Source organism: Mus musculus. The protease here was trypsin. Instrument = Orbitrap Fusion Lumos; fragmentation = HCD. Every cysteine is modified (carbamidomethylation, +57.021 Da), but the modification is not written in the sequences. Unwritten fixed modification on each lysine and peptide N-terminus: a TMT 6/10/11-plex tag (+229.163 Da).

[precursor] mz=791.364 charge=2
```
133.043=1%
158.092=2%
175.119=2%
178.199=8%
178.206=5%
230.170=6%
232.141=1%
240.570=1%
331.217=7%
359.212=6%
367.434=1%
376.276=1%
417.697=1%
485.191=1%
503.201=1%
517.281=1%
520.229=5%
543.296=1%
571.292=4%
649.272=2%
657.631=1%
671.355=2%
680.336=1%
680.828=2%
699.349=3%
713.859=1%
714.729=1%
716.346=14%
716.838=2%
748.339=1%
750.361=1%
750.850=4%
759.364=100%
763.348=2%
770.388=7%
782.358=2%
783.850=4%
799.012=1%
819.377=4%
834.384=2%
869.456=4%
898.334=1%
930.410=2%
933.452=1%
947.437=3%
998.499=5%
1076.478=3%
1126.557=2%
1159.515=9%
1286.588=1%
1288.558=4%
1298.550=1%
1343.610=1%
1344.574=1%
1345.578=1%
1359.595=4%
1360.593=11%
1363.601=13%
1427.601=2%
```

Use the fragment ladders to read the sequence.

A neutral mass of 1580.713 Da follows from the precursor at m/z 791.364 with charge 2+.

y-ion ladder, read starting at the C-terminus, from H2O plus a proton (19.018):
y1 175.119: +156.101 = R
y2 232.141: +57.022 = G
y4 520.229: +288.088 = a gap that could be C(+57.02) + Q
y5 649.272: +129.043 = E
y6 748.339: +99.067 = V
y7 819.377: +71.038 = A
y8 947.437: +128.060 = Q
y9 1076.478: +129.041 = E
Last y ion to whole peptide (MH+): 505.24 = a gap that could be E + M(+15.99), after taking off the terminal +229.16

b series | from N-terminus | start H+ (1.007):
b1 359.212: +358.205 = E with the terminal +229.16
b? 763.348: +404.136 = a gap (residues unknown)
b? 834.384: +71.036 = A
b? 933.452: +99.068 = V

Across the two ladders, b 359.212 to the complement of y 1076.478: 147.04 = M(+15.99)

Sequence with mass gaps: EM(ox)EQAVE[288.088 Da]GR.

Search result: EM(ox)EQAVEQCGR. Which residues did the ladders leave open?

QC(cam) accounts for the 288.088 gap (calc. 288.089).
Its calculated mass is 1580.713 Da, and the precursor gives 1580.713.

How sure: firm, 99%
Annotation:
- y1, 175.119
- y2, 232.141
- y4, 520.229
- y5, 649.272
- y6, 748.339
- y7, 819.377
- y8, 947.437
- y9, 1076.478
- b1, 359.212
- b4, 763.348
- b5, 834.384
- b6, 933.452
- y1-NH3, 158.092
- y4-NH3, 503.201
- y8-NH3, 930.410
- y10-CH4SO, 1159.515
- b3-CH4SO, 571.292
- b4-CH4SO, 699.349
- b5-CH4SO, 770.388
- b6-CH4SO, 869.456
- b7-CH4SO, 998.499
- b8-CH4SO, 1126.557
- b9-CH4SO, 1286.588
- b10-CH4SO, 1343.610
- a1, 331.217
- prec-CH4SO 2+, 759.364
- prec-H2O 2+, 782.358
- C(cam) immonium, 133.043
- tag ion, 230.170